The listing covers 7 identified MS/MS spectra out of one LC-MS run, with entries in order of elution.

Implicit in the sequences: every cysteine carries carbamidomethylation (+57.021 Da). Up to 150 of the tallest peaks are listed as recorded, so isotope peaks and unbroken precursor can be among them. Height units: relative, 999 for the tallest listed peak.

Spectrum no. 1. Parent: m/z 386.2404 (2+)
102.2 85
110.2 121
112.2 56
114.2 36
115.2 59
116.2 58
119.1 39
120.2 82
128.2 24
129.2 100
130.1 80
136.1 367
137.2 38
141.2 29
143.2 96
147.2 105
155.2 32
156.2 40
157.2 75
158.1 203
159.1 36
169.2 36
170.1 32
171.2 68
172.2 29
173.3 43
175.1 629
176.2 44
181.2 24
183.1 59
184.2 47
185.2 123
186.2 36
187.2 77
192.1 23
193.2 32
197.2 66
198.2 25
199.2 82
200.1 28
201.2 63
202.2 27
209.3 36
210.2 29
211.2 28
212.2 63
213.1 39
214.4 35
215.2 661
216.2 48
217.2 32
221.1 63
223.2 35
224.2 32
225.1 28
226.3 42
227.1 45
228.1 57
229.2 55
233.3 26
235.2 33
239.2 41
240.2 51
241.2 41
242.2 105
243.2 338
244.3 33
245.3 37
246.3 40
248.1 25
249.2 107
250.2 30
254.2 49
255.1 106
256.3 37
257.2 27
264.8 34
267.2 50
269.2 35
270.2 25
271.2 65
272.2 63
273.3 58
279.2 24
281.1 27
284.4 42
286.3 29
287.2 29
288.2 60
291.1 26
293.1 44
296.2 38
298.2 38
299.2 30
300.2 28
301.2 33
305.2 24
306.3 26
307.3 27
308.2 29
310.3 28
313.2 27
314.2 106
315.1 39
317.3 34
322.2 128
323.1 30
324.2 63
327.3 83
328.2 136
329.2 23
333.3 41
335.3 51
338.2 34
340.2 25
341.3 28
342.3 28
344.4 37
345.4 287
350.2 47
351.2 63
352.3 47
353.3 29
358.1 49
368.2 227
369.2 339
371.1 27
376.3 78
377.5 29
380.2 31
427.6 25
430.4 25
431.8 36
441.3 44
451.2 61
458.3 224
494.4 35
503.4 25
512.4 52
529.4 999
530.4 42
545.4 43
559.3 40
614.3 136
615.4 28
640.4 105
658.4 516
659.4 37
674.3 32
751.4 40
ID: LEALGIR [99%]
Molecular formula: C34H62N10O10
Intensity explained: 39%
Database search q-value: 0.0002
Neutral mass: 770.466 Da
Peak identities: y1 = 175.1; y2 = 288.2; y3 = 345.4; y4 = 458.3; y5 = 529.4; y6 = 658.4; b2 = 243.2; b3 = 314.2; y1-NH3 = 158.1; y3-H2O = 327.3; y3-NH3 = 328.2; y6-H2O = 640.4; b3-H2O = 296.2; a2 = 215.2; a3 = 286.3; y5 isotope = 530.4; y6 isotope = 659.4

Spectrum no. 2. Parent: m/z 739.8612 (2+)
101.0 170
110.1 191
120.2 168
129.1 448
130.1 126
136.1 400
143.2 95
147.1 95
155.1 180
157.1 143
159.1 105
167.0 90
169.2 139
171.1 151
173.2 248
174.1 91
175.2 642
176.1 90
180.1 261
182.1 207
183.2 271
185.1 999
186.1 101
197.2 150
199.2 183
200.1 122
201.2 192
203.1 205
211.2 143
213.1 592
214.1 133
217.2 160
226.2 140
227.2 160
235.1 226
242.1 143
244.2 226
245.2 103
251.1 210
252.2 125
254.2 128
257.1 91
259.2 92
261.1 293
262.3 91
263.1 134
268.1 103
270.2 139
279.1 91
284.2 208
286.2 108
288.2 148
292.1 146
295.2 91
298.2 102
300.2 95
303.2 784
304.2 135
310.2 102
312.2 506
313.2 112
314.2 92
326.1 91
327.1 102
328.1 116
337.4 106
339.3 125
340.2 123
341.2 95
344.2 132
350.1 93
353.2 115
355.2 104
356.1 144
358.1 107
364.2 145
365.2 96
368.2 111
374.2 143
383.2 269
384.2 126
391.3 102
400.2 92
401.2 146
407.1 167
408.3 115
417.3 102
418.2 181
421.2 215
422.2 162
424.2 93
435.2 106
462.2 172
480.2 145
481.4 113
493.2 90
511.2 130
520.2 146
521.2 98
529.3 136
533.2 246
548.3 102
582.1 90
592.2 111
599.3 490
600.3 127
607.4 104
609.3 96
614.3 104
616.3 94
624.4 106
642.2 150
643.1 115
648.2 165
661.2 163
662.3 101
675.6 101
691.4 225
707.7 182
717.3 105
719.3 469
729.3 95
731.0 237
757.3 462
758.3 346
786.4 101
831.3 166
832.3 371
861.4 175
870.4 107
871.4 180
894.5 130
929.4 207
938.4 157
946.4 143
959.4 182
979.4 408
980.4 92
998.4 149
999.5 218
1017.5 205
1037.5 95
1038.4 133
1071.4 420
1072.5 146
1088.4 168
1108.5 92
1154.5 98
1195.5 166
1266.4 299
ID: VIASEFLADDDQR [99%]
Molecular formula: C63H99N17O24
Intensity explained: 24%
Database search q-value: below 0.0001
Neutral mass: 1477.708 Da
Peak identities: y1 = 175.2; y2 = 303.2; y3 = 418.2; y4 = 533.2; y5 = 648.2; y6 = 719.3; y7 = 832.3; y8 = 979.4; y9 = 1108.5; y10 = 1195.5; y11 = 1266.4; b2 = 213.1; b3 = 284.2; b8 = 831.3; b9 = 946.4; y3-H2O = 400.2; b4-H2O = 353.2; a2 = 185.1; prec-H2O++ = 731.0; y8 isotope = 980.4

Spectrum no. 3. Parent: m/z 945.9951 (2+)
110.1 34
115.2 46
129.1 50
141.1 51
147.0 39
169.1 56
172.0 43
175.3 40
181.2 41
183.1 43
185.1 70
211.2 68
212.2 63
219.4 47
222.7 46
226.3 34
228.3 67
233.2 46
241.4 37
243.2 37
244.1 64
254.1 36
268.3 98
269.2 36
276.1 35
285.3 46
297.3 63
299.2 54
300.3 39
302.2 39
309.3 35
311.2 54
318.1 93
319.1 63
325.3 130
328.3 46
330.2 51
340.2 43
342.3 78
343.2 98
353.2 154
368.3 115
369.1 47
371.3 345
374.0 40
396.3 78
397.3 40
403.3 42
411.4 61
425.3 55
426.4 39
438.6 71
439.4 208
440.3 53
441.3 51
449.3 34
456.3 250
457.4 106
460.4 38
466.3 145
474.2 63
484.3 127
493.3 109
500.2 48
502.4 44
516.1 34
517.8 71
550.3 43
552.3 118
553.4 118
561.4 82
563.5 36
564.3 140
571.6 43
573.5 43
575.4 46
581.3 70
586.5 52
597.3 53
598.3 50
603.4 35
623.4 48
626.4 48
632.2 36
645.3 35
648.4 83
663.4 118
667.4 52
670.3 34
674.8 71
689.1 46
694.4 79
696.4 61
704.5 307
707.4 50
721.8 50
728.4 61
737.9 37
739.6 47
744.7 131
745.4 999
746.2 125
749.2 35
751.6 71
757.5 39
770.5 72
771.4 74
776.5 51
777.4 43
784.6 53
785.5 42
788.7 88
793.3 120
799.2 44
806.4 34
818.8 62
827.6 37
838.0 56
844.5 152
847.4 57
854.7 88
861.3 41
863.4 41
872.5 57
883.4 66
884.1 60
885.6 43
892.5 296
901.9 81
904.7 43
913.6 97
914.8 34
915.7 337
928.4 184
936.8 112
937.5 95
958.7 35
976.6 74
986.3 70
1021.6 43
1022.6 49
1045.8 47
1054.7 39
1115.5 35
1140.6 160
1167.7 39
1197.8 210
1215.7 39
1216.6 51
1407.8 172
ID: IGGAGGAPLGPGAAVPSGTNNR [99%]
Molecular formula: C79H131N27O27
Intensity explained: 34%
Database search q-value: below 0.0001
Neutral mass: 1889.976 Da
Peak identities: y1 = 175.3; y3 = 403.3; y5 = 561.4; y6 = 648.4; y7 = 745.4; y8 = 844.5; y9 = 915.7; y12 = 1140.6; y13 = 1197.8; y15 = 1407.8; y15++ = 704.5; b3 = 228.3; b4 = 299.2; b7 = 484.3; b8 = 581.3; b9 = 694.4; b10 = 751.6; b13 = 976.6; y7-NH3 = 728.4; b7-H2O = 466.3; b8-NH3 = 564.3; a5 = 328.3; a7 = 456.3; a8 = 553.4; y7 isotope = 746.2

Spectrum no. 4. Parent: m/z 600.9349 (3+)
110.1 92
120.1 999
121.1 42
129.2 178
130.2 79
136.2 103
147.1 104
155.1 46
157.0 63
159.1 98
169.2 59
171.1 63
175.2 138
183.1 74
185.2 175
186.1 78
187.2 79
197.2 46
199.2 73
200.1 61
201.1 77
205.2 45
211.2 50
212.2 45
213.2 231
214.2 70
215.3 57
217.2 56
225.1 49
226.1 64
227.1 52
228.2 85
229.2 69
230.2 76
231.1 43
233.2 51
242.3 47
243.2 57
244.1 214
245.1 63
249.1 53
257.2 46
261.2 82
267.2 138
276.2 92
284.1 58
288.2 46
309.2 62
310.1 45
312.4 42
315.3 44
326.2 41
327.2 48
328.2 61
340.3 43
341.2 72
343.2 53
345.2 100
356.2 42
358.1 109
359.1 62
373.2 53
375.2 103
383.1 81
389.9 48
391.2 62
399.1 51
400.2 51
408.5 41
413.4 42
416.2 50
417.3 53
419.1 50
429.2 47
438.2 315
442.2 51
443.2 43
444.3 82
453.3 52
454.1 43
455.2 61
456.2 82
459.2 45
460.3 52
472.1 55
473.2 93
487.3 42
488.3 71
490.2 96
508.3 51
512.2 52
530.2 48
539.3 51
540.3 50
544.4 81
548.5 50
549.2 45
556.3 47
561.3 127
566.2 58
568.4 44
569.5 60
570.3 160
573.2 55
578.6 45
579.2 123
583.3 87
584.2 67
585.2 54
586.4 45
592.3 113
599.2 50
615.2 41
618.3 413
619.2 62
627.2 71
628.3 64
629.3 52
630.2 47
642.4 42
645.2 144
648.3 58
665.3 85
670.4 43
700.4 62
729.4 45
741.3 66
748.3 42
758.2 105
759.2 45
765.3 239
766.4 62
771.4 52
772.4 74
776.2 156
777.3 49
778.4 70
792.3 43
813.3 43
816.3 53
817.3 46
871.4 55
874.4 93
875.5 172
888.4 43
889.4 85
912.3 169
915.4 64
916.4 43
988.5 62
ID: TGAQDGDMIFFGADNNK [99%]
Molecular formula: C76H113N21O28S
Intensity explained: 36%
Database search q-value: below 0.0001
Neutral mass: 1799.783 Da
Peak identities: y1 = 147.1; y2 = 261.2; y3 = 375.2; y4 = 490.2; y5 = 561.3; y6 = 618.3; y7 = 765.3; y7++ = 383.1; y8 = 912.3; y10++ = 579.2; y12++ = 665.3; b2 = 159.1; b3 = 230.2; b4 = 358.1; b5 = 473.2; b6 = 530.2; b7 = 645.2; b8 = 776.2; b9 = 889.4; b11++ = 592.3; y1-H2O = 129.2; y2-NH3 = 244.1; b5-NH3 = 456.2; b8-H2O = 758.2; b11-H2O++ = 583.3; F immonium = 120.1; y6 isotope = 619.2; y7 isotope = 766.4; b8 isotope = 777.3

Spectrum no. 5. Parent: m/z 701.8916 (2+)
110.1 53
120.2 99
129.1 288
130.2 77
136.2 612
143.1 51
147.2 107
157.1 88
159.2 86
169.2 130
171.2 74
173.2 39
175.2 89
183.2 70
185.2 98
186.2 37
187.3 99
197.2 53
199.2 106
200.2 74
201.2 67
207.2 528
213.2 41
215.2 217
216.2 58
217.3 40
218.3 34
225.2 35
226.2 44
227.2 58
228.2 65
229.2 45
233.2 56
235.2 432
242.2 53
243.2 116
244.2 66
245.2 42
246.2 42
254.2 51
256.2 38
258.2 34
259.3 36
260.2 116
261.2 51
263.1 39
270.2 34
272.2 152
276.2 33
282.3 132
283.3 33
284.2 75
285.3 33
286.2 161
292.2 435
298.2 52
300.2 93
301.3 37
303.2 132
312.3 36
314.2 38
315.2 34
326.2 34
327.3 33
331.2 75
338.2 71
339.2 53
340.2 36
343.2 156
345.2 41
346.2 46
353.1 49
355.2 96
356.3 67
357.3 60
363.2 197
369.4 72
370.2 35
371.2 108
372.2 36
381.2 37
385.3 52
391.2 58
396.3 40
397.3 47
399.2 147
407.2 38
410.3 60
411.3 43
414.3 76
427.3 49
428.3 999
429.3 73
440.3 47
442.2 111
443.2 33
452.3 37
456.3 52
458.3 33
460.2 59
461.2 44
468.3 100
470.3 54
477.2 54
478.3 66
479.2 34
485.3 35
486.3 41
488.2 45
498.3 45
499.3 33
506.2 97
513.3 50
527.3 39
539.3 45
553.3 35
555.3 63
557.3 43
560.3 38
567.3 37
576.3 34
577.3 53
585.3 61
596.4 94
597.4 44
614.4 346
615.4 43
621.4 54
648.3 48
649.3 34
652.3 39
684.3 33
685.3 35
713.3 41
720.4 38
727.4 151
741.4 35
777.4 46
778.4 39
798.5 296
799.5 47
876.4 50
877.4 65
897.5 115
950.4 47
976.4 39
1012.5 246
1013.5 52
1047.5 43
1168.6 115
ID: YAGVDVAIWPAIK [99%]
Molecular formula: C68H103N15O17
Intensity explained: 41%
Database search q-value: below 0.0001
Neutral mass: 1401.769 Da
Peak identities: y1 = 147.2; y2 = 260.2; y3 = 331.2; y4 = 428.3; y5 = 614.4; y6 = 727.4; y7 = 798.5; y8 = 897.5; y9 = 1012.5; y11 = 1168.6; b2 = 235.2; b3 = 292.2; b4 = 391.2; b5 = 506.2; y1-H2O = 129.1; y2-NH3 = 243.2; y3-NH3 = 314.2; y4-H2O = 410.3; y5-H2O = 596.4; b5-H2O = 488.2; a2 = 207.2; a4 = 363.2; a5 = 478.3; W immonium = 159.2; y4 isotope = 429.3; y5 isotope = 615.4; y7 isotope = 799.5; y9 isotope = 1013.5

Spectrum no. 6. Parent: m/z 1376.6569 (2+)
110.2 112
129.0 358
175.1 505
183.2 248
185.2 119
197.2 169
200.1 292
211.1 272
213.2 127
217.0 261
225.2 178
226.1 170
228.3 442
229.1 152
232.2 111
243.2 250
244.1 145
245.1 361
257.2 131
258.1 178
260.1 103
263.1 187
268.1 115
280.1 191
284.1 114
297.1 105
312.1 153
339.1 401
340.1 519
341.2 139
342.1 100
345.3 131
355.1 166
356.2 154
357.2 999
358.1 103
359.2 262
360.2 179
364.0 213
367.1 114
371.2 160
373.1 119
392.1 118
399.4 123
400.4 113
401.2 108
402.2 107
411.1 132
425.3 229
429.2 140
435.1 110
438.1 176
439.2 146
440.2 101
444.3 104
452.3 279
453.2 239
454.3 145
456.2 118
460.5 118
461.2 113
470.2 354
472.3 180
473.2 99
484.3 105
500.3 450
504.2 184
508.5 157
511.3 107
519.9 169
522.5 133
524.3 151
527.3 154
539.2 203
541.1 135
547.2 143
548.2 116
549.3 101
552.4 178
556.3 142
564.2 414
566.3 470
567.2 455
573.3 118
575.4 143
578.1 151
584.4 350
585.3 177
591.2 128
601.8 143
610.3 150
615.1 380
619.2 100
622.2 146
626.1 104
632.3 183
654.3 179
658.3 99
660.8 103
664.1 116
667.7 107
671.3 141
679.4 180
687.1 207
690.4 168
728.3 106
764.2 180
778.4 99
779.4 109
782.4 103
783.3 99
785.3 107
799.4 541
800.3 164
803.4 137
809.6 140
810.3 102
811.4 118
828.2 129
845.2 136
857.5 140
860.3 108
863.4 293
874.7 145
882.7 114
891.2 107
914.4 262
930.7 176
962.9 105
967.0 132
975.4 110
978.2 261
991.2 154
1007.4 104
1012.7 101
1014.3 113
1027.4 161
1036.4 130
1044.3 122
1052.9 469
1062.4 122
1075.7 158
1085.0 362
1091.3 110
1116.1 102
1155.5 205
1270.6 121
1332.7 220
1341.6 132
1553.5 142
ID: QVELNPFFCPDADKLDALDELM[+15.9949]R [99%]
Molecular formula: C120H186N30O40S2
Intensity explained: 25%
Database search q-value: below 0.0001
Neutral mass: 2751.299 Da
Peak identities: y1 = 175.1; y3 = 435.1; y4 = 564.2; y5 = 679.4; y7 = 863.4; y18++ = 1085.0; b2 = 228.3; b3 = 357.2; b4 = 470.2; b5 = 584.4; b8 = 975.4; y4-NH3 = 547.2; b2-NH3 = 211.1; b3-H2O = 339.1; b3-NH3 = 340.1; b4-H2O = 452.3; b5-H2O = 566.3; b7-H2O = 810.3; b7-NH3 = 811.4; a2 = 200.1; b3 isotope = 358.1; b5 isotope = 585.3

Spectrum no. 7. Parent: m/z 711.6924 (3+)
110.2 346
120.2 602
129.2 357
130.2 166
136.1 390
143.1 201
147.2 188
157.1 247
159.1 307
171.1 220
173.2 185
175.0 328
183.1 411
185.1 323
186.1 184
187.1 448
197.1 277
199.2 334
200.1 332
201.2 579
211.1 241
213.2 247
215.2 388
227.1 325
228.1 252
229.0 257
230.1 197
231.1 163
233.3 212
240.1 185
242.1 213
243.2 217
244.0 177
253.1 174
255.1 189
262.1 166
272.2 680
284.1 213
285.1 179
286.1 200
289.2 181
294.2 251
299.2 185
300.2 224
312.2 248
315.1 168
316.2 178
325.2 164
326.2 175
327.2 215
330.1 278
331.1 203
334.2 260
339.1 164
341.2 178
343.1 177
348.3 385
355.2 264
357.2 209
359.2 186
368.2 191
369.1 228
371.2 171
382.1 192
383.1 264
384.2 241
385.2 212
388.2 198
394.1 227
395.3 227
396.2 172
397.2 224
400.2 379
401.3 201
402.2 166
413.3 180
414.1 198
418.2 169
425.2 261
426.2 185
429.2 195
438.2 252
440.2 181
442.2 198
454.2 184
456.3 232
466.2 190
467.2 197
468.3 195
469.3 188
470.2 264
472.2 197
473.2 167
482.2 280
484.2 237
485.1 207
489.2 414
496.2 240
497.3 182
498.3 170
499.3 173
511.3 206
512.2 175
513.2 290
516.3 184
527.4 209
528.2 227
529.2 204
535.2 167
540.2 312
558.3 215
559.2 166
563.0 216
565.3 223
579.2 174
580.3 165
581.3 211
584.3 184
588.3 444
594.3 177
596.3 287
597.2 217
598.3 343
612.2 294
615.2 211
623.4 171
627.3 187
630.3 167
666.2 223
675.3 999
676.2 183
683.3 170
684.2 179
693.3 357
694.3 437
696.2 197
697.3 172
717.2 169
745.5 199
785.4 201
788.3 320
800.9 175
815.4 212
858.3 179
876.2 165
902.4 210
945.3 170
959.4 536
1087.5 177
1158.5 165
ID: EVTLDSCAVAQGNLSVTVNR [99%]
Molecular formula: C87H149N27O33S
Intensity explained: 16%
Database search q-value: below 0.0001
Neutral mass: 2132.055 Da
Peak identities: y1 = 175.0; y3 = 388.2; y4 = 489.2; y5 = 588.3; y6 = 675.3; y9 = 959.4; y10 = 1087.5; y11 = 1158.5; b2 = 229.0; b3 = 330.1; y4-NH3 = 472.2; b4-H2O = 425.2; b8-H2O = 858.3; a2 = 201.2; y7 or y15++ = 788.3; y8 or y17++ = 902.4; y6 isotope = 676.2

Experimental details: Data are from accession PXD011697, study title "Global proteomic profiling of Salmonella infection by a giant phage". Species sampled: Salmonella phage SPN3US. Recorded for this sample: material: cells; medium: M9CA medium with glucose. Digestion protease: trypsin. The mass spectrometer used for acquisition was Orbitrap Fusion Lumos. MS2 resolution: low (0.5 m/z tolerance).